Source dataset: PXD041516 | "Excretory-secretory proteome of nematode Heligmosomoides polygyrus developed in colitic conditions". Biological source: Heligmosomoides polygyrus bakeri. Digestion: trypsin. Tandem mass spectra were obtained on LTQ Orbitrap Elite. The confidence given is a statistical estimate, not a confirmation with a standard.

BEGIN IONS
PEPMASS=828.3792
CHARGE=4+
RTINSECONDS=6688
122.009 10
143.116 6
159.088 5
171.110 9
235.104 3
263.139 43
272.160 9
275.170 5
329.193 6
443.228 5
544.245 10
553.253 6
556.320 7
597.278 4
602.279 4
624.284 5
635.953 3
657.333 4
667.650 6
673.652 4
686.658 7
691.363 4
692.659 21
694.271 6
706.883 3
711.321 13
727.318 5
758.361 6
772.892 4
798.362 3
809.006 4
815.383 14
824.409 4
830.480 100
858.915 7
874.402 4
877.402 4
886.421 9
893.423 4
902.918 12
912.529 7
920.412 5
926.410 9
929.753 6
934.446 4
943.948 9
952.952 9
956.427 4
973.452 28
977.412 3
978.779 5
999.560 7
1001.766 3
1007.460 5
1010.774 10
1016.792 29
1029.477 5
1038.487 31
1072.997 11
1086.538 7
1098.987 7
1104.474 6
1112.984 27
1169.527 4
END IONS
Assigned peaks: 263.139 y2, 758.361 y6, 815.383 y7, 886.421 y8, 973.452 y9, 1086.538 y10, 272.160 b3, 691.363 b13(2+), 772.892 b14(2+), 858.915 b16(2+), 952.952 b18(2+), 673.652 b19(3+), 1038.487 b20(2+), 692.659 b20(3+), 1112.984 b21(2+), 1169.527 b22(2+), 929.753 b27(3+), 978.779 b28(3+), 1016.792 b29(3+), 798.362 y7-NH3, 956.427 y9-NH3, 893.423 b17-H2O(2+), 943.948 b18-H2O(2+), 1029.477 b20-H2O(2+), 1104.474 b21-NH3(2+), 143.116 a2
Putative IDs:
#1 GLTPGLHGFHVHQYGDSTNGC[Methylthio]ISAGPHFNPF - 0.99
Modifications: methylthio (MMTS) blocking on C21 | Molecular formula: C148H208N42O42S2 | Error: +0.1 ppm | Bond coverage: 15 of 30 | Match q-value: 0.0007 | Protein match: Superoxide dismutase [Cu-Zn] (HPBE_LOCUS362, A0A183F2J9) | Residues: 38-68 | Organism: Heligmosomoides polygyrus | Neutral mass: 3309.488 Da